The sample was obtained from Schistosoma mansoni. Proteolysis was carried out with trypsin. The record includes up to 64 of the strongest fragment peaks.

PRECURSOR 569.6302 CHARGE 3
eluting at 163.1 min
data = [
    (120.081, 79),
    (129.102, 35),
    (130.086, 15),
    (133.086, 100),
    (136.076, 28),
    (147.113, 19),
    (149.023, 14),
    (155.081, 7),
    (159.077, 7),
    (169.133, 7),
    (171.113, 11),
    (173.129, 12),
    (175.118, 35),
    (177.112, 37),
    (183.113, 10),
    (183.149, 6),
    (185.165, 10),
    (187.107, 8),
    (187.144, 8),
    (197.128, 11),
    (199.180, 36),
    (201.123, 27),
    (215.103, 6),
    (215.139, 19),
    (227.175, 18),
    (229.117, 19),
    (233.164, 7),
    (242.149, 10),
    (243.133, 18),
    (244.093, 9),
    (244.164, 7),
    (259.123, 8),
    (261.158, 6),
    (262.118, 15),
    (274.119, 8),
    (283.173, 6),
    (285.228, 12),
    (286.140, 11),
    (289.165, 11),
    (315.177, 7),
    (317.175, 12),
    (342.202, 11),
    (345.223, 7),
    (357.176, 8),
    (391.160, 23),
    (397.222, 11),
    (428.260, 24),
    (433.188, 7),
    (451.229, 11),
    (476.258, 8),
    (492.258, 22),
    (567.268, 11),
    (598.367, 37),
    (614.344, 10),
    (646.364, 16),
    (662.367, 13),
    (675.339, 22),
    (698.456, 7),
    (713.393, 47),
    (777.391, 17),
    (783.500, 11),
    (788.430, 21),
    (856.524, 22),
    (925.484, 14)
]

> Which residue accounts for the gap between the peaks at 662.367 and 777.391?
The spacing of 115.024 matches aspartate (D), whose residue mass is 115.027.

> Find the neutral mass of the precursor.
In daltons, 1705.869, from (m/z − 1.00728) × 3.

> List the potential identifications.
FNEILDVVDGIM[Oxidation]VAR
How sure: very high
Other contenders: none in contention

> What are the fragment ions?
120.08 = immonium F; 713.39 = y_7-CH4SO+; 598.37 = y_6-CH4SO+; 175.12 = y_1+; 428.26 = y_4-CH4SO+; 391.16 = b_3+; 492.26 = y_4+; 777.39 = y_7+; 262.12 = b_2+; 662.37 = y_6+; 345.22 = y_3+